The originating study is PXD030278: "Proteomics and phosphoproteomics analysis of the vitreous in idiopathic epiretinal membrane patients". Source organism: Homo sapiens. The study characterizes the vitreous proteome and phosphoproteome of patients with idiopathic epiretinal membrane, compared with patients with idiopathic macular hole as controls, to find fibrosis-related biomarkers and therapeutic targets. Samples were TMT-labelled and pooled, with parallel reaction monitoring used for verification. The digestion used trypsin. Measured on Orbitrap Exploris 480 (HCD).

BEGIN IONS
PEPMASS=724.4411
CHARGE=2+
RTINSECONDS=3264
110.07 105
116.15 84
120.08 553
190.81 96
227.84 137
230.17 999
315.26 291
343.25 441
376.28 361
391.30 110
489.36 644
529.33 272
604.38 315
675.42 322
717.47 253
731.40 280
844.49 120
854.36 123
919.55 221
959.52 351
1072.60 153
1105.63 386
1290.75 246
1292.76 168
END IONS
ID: [+229.1629]-LWW[+15.9949]LDLK[+229.1629], good, 90%
Modifications: a TMT 6/10/11-plex tag on the N-terminus, oxidation on W3 and a TMT 6/10/11-plex tag on K7
Formula: C66[13C]8H112N12[15N]2O15
Monoisotopic mass: 1446.8641 Da
Precursor mass error: +2.5 ppm
Cleavages seen: 6 of 6
Species: Homo sapiens
Precursor neutral mass: 1446.868 Da
Order not shown by the fragments: none
Assigned peaks: 230.17 (intact tag) | 315.26 (a1+) | 343.25 (b1+) | 376.28 (y1+) | 489.36 (y2+) | 529.33 (b2+) | 604.38 (y3+) | 717.47 (y4+) | 731.40 (b3+) | 844.49 (b4+) | 919.55 (y5+) | 959.52 (b5+) | 1072.60 (b6+) | 1105.63 (y6+)